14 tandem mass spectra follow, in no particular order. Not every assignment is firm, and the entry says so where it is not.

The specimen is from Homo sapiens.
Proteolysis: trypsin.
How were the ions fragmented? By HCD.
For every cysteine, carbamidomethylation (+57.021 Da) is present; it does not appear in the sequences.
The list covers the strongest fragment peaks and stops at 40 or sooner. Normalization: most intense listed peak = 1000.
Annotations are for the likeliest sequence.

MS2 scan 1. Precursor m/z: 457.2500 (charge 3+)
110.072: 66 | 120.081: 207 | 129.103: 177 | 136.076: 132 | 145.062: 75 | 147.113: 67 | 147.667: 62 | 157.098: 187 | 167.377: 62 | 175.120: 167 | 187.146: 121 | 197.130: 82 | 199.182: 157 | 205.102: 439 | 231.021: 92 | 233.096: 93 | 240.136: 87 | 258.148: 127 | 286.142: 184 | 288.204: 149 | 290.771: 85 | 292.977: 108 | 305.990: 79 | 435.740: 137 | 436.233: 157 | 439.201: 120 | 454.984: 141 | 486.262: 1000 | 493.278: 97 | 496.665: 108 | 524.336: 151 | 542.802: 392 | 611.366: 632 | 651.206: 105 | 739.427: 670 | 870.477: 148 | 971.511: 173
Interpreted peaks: 110.07 [immonium H], 145.06 [a2], 175.12 [y1], 205.10 [internal TM-CO], 233.10 [internal TM], 258.15 [a3], 286.14 [b3], 288.20 [y2], 435.74 [y7++], 486.26 [y8++], 524.34 [y4], 542.80 [y9++], 611.37 [y5], 739.43 [y6], 870.48 [y7], 971.51 [y8]
Peptide call: N[Deamidated]GLITMQSHVIR
Estimated probability: 99%
Measured neutral mass: 1368.728 Da

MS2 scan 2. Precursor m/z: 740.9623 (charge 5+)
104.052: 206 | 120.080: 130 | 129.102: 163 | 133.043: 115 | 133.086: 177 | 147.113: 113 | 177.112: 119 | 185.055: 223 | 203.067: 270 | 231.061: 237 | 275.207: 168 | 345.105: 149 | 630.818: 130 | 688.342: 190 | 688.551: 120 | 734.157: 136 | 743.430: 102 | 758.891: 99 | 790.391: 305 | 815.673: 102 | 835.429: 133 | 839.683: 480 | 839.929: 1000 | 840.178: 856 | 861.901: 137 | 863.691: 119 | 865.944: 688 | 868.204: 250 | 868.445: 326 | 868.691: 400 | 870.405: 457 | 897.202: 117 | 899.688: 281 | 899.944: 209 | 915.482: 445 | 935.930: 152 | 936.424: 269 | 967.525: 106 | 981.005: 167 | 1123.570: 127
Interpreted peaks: 104.05 [immonium M], 120.08 [immonium F], 129.10 [y1-H2O], 133.04 [immonium C(cam)], 147.11 [y1], 203.07 [a2], 231.06 [b2], 275.21 [y2], 345.11 [b3], 630.82 [y10++], 758.89 [b13++], 790.39 [y13++], 861.90 [y14-NH3++], 865.94 [b15++], 870.41 [y14++], 915.48 [b16++], 935.93 [y15++], 936.42 [y15++ isotope], 981.01 [b17++], 1123.57 [y9]
Peptide call: DDNPNLPRLVRPEVDVMCTAFHDNEETFLKK isolated at M+1
Estimated probability: 90%
Measured neutral mass: 3699.775 Da (M+1 peak)

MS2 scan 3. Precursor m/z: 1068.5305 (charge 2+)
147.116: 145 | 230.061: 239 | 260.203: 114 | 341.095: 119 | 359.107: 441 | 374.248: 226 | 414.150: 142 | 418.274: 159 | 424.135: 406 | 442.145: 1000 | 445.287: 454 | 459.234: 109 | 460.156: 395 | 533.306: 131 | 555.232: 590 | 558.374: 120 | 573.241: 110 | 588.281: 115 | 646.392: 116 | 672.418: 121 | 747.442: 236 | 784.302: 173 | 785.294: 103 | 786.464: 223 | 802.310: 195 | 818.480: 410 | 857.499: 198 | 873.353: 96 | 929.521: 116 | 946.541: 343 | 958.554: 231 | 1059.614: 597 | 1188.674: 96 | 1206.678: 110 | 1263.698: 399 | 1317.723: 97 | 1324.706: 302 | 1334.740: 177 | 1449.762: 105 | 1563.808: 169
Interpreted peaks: 857.50 [y8], 1449.76 [y14]
Peptide call: [Carbamyl]-WETLNDAGFTTANNIANLK
Estimated probability: 60%
Measured neutral mass: 2135.046 Da

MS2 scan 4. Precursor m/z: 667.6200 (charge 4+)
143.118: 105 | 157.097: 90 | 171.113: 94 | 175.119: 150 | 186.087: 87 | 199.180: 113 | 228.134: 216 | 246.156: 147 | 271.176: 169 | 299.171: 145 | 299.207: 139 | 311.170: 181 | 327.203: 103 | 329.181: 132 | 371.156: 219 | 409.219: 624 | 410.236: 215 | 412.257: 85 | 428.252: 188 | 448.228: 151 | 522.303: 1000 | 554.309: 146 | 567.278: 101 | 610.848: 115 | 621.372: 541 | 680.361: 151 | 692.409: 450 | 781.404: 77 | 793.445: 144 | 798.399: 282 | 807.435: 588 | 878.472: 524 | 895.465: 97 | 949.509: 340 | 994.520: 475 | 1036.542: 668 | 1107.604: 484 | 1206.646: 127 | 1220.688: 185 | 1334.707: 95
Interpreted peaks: 143.12 [internal AV-CO], 157.10 [b2], 171.11 [internal AV], 175.12 [y1], 186.09 [internal GAG], 228.13 [b3], 246.16 [y2], 299.17 [internal IGAG], 299.21 [a4], 327.20 [b4], 329.18 [internal GAVT], 371.16 [internal PASD], 409.22 [y3], 410.24 [b5-H2O], 428.25 [b5], 522.30 [y4], 567.28 [internal PASDPV], 621.37 [y5], 692.41 [y6], 798.40 [b9], 807.44 [y7], 878.47 [y8], 949.51 [y9], 994.52 [b11], 1036.54 [y10], 1107.60 [b12], 1206.65 [y12], 1220.69 [b13], 1334.71 [y14]
Peptide call: VGAVTPASDPVLIIGAGLSAADAVLYAR
Estimated probability: 90%
Measured neutral mass: 2666.451 Da

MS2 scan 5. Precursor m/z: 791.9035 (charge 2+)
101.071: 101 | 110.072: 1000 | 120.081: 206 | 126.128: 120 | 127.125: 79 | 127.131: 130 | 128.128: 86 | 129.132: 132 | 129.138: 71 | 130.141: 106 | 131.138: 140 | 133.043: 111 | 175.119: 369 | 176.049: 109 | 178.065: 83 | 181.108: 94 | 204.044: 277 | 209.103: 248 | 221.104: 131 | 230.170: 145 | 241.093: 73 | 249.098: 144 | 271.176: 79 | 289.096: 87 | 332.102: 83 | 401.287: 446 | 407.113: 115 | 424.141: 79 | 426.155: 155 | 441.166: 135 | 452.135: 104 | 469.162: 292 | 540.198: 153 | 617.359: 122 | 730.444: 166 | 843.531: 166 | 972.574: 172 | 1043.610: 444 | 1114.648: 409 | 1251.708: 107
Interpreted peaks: 101.07 [immonium Q], 110.07 [immonium H], 133.04 [immonium C(cam)], 175.12 [y1], 176.05 [a1], 181.11 [internal HA-CO], 204.04 [b1], 209.10 [internal HA], 271.18 [y2-NH3], 332.10 [b2], 401.29 [y3], 441.17 [a3], 452.14 [b3-NH3], 469.16 [b3], 540.20 [b4], 617.36 [y5], 730.44 [y6], 843.53 [y7], 972.57 [y8], 1043.61 [y9], 1114.65 [y10], 1251.71 [y11]
Peptide call: [Carbamyl]-CQHAAEIITDLLR
Estimated probability: 99%
Measured neutral mass: 1581.792 Da

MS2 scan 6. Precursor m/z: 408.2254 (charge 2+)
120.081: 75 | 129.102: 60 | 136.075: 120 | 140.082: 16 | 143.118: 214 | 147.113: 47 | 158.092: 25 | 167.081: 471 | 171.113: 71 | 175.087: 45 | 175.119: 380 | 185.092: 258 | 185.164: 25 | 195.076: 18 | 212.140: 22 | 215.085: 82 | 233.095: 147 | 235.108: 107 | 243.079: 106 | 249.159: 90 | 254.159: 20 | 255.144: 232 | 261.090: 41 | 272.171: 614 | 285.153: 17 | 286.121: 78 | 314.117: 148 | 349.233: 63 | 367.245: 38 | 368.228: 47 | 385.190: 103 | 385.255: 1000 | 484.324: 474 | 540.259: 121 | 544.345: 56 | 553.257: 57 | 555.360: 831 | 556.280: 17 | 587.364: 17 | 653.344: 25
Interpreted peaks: 143.12 [internal AV-CO], 158.09 [y1-NH3], 171.11 [internal AV], 175.12 [y1], 233.10 [a2], 243.08 [b2-H2O], 254.16 [y2-H2O], 255.14 [y2-NH3], 261.09 [b2], 272.17 [y2], 314.12 [b3-H2O], 367.25 [y3-H2O], 368.23 [y3-NH3], 385.26 [y3], 484.32 [y4], 555.36 [y5]
Peptide call: Q[Deamidated]MAVLPR
Estimated probability: 99%
Measured neutral mass: 814.436 Da

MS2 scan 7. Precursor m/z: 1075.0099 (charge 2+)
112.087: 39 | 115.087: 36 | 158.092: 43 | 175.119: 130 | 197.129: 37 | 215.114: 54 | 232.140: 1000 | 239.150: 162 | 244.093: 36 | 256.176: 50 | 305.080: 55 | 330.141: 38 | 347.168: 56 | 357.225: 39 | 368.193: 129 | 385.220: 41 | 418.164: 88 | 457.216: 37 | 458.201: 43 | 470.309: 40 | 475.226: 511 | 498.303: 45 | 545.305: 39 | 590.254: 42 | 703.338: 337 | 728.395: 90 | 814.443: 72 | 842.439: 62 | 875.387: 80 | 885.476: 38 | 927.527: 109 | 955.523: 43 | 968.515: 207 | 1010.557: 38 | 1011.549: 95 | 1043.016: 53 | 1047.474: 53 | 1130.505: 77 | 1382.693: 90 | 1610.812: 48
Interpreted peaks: 112.09 [immonium R-NH3], 158.09 [y1-NH3], 175.12 [y1], 215.11 [y2-NH3], 232.14 [y2], 239.15 [b2-NH3], 244.09 [internal EN], 256.18 [b2], 330.14 [y3-NH3], 347.17 [y3], 357.23 [a3], 368.19 [b3-NH3], 385.22 [b3], 457.22 [y4-H2O], 458.20 [y4-NH3], 470.31 [a4], 475.23 [y4], 498.30 [b4], 590.25 [y5], 703.34 [y6], 728.40 [b6], 814.44 [a7], 842.44 [b7], 875.39 [y8], 927.53 [a8], 955.52 [b8], 1043.02 [p-CH4SO++], 1047.47 [y10], 1130.51 [y11-CH4SO], 1382.69 [b13-CH4SO], 1610.81 [b15-CH4SO]
Peptide call: VREITENLM[Oxidation]ATGDLDQDGR
Estimated probability: 99%
Measured neutral mass: 2148.005 Da

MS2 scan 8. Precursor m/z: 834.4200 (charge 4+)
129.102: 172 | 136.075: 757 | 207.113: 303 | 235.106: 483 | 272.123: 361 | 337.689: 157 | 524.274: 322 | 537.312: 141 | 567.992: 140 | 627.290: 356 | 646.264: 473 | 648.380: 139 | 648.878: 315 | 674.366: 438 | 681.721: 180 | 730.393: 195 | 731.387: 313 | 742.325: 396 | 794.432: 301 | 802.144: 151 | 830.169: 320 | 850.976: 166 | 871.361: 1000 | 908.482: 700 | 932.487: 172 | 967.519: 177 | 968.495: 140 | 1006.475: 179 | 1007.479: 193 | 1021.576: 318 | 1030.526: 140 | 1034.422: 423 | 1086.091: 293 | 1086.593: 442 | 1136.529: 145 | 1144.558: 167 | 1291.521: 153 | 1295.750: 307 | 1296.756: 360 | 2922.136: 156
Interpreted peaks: 129.10 [y1-H2O], 136.08 [immonium Y], 337.69 [y5++], 524.27 [y8++], 537.31 [y4], 674.37 [y5], 730.39 [y12++], 794.43 [y13++], 830.17 [p-NH3++++], 850.98 [y14++], 908.48 [y15++], 1021.58 [y17++], 1030.53 [b17++], 1086.09 [y18++], 1086.59 [y18++ isotope], 1144.56 [b19++]
Peptide call: MQQQLDEYQELLDIKLALDMEIHAYRK
Estimated probability: 90%
Measured neutral mass: 3333.651 Da

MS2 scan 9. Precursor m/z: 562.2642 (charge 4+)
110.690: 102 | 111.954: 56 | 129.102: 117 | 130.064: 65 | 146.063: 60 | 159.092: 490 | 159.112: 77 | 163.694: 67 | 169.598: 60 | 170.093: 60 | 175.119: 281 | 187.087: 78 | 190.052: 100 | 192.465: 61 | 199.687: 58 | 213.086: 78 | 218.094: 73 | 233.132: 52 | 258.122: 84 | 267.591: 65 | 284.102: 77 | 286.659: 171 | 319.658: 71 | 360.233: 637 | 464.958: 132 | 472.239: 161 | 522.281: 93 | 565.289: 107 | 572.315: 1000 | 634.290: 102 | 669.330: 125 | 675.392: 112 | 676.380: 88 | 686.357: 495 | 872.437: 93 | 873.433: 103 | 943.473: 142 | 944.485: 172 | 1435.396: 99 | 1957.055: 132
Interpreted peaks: 159.09 [y4+++], 175.12 [y1], 213.09 [internal PD], 258.12 [internal AW], 286.66 [y5++], 360.23 [y3], 472.24 [y8++], 565.29 [y10++], 572.32 [y5], 669.33 [y6-NH3], 686.36 [y6], 872.44 [y7], 873.43 [y7 isotope], 943.47 [y8]
Peptide call: MSQSHEDSLTSVAWNPDGKR isolated at M+1
Estimated probability: 90%
Measured neutral mass: 2245.028 Da (M+1 peak)

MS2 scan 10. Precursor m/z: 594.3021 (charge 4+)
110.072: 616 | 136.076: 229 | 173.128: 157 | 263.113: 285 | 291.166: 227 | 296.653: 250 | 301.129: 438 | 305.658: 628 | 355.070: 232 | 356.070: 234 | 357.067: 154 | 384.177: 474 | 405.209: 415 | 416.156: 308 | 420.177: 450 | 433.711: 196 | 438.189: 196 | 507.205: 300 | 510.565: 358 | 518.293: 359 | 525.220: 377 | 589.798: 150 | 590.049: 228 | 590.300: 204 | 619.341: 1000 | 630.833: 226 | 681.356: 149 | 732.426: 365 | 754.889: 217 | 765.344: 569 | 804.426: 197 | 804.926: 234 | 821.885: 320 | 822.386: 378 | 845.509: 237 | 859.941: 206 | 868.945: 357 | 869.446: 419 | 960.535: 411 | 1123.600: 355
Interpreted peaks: 110.07 [immonium H], 136.08 [immonium Y], 263.11 [b4++], 291.17 [y3], 301.13 [b2], 384.18 [b6++], 405.21 [y4], 416.16 [internal HYD], 420.18 [b3-H2O], 433.71 [b7++], 438.19 [b3], 507.21 [b4-H2O], 510.57 [b12+++], 518.29 [y5], 525.22 [b4], 589.80 [p-H2O++++], 590.05 [p-NH3++++], 590.30 [p-NH3++++ isotope], 619.34 [y6], 630.83 [y11++], 681.36 [y12++], 732.43 [y7], 754.89 [y13++], 765.34 [b12++], 804.43 [y14++], 804.93 [y14++ isotope], 821.89 [b13++], 822.39 [b13++ isotope], 845.51 [y8], 859.94 [y15-H2O++], 868.95 [y15++], 869.45 [y15++ isotope], 960.54 [y9], 1123.60 [y10]
Peptide call: HYHSIEVFTHYDLLTLNGSK
Estimated probability: 99%
Measured neutral mass: 2373.179 Da

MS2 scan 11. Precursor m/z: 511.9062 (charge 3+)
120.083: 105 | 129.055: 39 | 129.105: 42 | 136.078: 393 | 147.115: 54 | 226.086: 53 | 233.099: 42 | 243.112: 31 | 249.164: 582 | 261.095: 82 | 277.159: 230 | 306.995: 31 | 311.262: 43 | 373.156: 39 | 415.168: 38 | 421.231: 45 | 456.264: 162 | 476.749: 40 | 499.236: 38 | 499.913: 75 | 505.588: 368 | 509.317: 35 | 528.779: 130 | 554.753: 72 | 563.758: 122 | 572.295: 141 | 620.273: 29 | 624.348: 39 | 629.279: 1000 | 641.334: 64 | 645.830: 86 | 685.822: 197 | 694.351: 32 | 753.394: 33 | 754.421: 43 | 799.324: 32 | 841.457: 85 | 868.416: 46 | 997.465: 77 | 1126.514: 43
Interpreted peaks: 120.08 [immonium F], 129.11 [y1-H2O], 147.12 [y1], 226.09 [b2-NH3], 243.11 [b2], 373.16 [b3-NH3], 421.23 [y7++], 476.75 [y8-NH3++], 505.59 [p-H2O+++], 528.78 [y9++], 572.30 [y10++], 641.33 [y5], 645.83 [y11++], 754.42 [y6], 841.46 [y7]
Peptide call: QNFSSQSLEHVEK isolated at M+1
Estimated probability: 75%
Competing matches: Q[Deamidated]NFSSQSLEHVEK (prob. 10%); QN[Deamidated]FSSQSLEHVEK (prob. 5%)
Measured neutral mass: 1532.697 Da (M+1 peak)

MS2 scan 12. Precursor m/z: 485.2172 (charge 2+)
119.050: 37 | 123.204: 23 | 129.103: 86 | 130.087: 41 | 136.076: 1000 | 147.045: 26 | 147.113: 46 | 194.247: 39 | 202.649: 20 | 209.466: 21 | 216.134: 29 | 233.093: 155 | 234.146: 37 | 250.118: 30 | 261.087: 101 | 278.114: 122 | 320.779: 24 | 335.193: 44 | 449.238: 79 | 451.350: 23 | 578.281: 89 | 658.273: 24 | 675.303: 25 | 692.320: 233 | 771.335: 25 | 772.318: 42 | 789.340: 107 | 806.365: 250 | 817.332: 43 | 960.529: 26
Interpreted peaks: 129.10 [y1-H2O], 130.09 [y1-NH3], 136.08 [immonium Y], 147.11 [y1], 216.13 [y2-H2O], 234.15 [y2], 250.12 [a2], 261.09 [b2-NH3], 278.11 [b2], 335.19 [y3], 449.24 [y4], 578.28 [y5], 675.30 [y6-NH3], 692.32 [y6], 789.34 [y7-NH3], 806.37 [y7]
Peptide call: YNNENTSK
Estimated probability: 99%
Measured neutral mass: 968.420 Da

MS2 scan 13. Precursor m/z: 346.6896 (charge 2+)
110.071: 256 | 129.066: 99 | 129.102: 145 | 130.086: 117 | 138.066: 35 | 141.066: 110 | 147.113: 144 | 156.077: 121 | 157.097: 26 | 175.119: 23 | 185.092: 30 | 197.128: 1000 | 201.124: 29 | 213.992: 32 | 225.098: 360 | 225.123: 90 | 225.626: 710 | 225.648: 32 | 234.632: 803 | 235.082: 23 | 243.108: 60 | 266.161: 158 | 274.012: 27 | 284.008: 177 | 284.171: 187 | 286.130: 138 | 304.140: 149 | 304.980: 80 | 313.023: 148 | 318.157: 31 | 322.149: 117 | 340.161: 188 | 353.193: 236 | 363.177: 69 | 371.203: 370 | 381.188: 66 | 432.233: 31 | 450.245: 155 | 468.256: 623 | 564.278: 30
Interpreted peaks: 110.07 [immonium H], 129.10 [y1-H2O], 130.09 [y1-NH3], 147.11 [y1], 157.10 [internal PS-CO], 185.09 [internal PS], 197.13 [a2], 225.10 [internal SH], 225.12 [b2], 225.63 [y4-H2O++], 234.63 [y4++], 266.16 [y2-H2O], 284.17 [y2], 304.14 [internal PSH-H2O], 322.15 [internal PSH], 353.19 [y3-H2O], 371.20 [y3], 450.25 [y4-H2O], 468.26 [y4]
Peptide call: [Gln->pyro-Glu]-QLPSHK
Estimated probability: 95%
Measured neutral mass: 691.365 Da

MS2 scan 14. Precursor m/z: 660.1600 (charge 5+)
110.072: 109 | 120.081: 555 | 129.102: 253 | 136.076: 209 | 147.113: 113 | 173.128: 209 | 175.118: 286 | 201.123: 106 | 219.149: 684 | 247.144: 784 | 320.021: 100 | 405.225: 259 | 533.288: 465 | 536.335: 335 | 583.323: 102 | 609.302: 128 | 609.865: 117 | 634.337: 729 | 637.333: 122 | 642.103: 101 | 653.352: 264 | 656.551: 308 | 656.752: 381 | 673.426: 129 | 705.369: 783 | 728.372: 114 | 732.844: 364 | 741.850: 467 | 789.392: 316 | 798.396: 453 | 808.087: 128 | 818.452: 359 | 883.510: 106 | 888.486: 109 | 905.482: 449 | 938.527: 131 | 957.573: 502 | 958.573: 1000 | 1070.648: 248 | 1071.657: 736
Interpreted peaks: 110.07 [immonium H], 173.13 [internal IS-CO], 175.12 [y1], 201.12 [internal IS], 405.23 [y3], 533.29 [y4], 634.34 [y5], 656.55 [p-NH3^5], 656.75 [p-NH3^5 isotope], 705.37 [y6], 732.84 [b13-H2O++], 741.85 [b13++], 789.39 [b14-H2O++], 798.40 [b14++], 818.45 [y7], 905.48 [y8]
Peptide call: GTNDMKQQHVIETLIGKKQQISLATQMVR isolated at M+1
Estimated probability: 90%
Measured neutral mass: 3295.764 Da (M+1 peak)